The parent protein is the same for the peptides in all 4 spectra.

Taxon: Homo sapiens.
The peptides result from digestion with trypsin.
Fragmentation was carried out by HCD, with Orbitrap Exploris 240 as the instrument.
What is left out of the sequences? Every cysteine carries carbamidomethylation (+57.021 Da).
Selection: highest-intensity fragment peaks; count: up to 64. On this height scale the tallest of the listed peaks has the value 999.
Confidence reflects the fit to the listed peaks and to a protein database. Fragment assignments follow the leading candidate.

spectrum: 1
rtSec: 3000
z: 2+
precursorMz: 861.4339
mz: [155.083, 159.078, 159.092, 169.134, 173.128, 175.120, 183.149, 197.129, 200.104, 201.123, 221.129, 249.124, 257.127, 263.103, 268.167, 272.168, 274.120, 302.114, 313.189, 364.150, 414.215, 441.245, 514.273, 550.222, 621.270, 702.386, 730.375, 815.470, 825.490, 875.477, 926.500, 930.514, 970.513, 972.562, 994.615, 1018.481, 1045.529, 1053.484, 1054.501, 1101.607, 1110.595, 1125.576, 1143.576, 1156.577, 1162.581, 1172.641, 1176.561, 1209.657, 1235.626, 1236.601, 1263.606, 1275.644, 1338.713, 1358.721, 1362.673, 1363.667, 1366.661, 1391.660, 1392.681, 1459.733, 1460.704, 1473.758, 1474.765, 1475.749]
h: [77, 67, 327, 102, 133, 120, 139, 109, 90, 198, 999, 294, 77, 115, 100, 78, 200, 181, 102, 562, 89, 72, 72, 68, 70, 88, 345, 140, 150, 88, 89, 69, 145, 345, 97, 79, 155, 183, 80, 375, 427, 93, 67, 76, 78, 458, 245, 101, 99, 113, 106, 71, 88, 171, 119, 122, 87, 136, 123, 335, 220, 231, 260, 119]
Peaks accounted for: {"y7": 825.490, "y8": 972.562, "y9": 1101.607, "y10": 1172.641, "y11": 1358.721, "y12": 1473.758, "b2": 249.124, "b3": 364.150, "b4": 550.222, "b5": 621.270, "b8": 1053.484, "b10": 1263.606, "b11": 1391.660, "y3-H2O": 313.189, "y4-H2O": 441.245, "a2": 221.129, "a10": 1235.626, "internal QA": 200.104, "internal QQ": 257.127, "internal FD": 263.103, "internal DW-CO": 274.120, "internal DW": 302.114, "Imm-W": 159.092, "y12 13C": 1474.765}
Leading candidate: TFDWAEFRPIQQAL - confident, 99%

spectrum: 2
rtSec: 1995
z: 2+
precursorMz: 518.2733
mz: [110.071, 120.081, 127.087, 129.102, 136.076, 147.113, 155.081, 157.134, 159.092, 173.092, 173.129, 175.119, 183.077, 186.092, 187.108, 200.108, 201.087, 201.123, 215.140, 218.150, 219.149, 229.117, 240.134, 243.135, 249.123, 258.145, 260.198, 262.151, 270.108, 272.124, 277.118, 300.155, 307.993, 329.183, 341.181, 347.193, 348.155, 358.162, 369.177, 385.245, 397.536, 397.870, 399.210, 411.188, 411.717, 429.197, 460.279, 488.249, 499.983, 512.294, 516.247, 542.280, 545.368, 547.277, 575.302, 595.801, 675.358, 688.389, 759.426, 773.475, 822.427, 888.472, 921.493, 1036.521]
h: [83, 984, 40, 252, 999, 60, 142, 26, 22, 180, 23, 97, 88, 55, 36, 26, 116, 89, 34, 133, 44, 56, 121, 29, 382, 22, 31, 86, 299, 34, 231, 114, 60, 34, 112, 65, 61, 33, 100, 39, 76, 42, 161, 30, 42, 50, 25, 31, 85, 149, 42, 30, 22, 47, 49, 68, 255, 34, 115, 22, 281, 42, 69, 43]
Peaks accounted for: {"y2": 218.150, "y3": 347.193, "y4": 460.279, "y5": 575.302, "y6": 688.389, "y7": 759.426, "y8": 888.472, "b2": 277.118, "b3": 348.155, "y2-NH3": 201.123, "y3-H2O": 329.183, "a2": 249.123, "internal ALD": 300.155, "internal DIE": 358.162, "internal EALD": 429.197, "Imm-F": 120.081}
Leading candidate: FEALDIEKA - confident, 99%

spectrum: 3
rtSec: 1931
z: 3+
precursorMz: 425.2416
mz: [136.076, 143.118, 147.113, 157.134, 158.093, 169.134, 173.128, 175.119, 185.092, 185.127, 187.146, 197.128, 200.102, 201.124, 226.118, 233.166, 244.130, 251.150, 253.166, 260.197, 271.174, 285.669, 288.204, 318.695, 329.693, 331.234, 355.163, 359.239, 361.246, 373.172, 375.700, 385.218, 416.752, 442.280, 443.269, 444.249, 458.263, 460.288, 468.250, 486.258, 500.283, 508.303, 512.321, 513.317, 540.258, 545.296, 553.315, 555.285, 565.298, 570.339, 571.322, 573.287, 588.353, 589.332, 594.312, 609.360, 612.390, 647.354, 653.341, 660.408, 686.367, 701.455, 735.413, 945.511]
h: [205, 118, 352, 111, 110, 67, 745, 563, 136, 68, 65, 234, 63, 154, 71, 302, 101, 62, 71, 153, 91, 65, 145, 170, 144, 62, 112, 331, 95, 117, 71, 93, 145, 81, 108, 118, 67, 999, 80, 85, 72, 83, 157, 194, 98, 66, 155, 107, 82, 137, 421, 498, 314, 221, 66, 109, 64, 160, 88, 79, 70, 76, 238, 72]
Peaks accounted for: {"y1": 175.119, "y2": 288.204, "y3": 359.239, "y4": 460.288, "y5": 588.353, "y8": 945.511, "b2": 201.124, "b4": 444.249, "b5": 573.287, "b6": 686.367, "y1-NH3": 158.093, "y2-NH3": 271.174, "y4-H2O": 442.280, "y4-NH3": 443.269, "y5-H2O": 570.339, "y5-NH3": 571.322, "y5-H2O²⁺": 285.669, "b5-H2O": 555.285, "a2": 173.128, "a5": 545.296, "internal AL-CO": 157.134, "internal AL": 185.127, "internal KD": 244.130, "internal KDE-H2O": 355.163, "internal KDE": 373.172, "internal LKDE": 486.258}
Leading candidate: SLKDELQTALR - confident, 99%

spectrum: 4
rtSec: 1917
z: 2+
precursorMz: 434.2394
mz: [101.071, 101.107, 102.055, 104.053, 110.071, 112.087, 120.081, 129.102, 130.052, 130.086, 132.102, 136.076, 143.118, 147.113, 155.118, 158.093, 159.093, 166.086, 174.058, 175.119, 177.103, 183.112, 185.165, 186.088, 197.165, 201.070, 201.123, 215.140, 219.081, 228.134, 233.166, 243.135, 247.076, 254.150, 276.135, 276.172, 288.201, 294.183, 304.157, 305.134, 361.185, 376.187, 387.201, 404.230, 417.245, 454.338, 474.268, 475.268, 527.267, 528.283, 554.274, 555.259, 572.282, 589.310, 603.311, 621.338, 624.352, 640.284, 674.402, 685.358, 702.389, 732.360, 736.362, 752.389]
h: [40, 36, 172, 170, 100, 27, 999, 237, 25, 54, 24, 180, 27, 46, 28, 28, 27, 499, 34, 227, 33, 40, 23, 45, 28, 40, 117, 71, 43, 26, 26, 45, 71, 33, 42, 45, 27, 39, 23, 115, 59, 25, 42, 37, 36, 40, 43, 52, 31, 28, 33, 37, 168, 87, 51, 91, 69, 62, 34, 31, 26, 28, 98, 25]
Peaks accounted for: {"y1": 166.086, "b2": 276.172, "b3": 404.230, "b4": 475.268, "b5": 589.310, "b6": 702.389, "y3-NH3": 376.187, "b3-NH3": 387.201, "b5-NH3": 572.282, "a1": 101.107, "a6": 674.402, "Imm-Q": 101.071, "Imm-F": 120.081}
Leading candidate: KFQANIF - fairly confident, 95%

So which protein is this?
Myosin phosphatase Rho-interacting protein (MPRIP, Q6WCQ1).

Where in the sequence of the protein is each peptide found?
KFQANIF (11-17), FEALDIEKA (307-315), TFDWAEFRPIQQAL (542-555), SLKDELQTALR (922-932).

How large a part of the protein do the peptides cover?
Coverage = 41/1025 residues = 4%.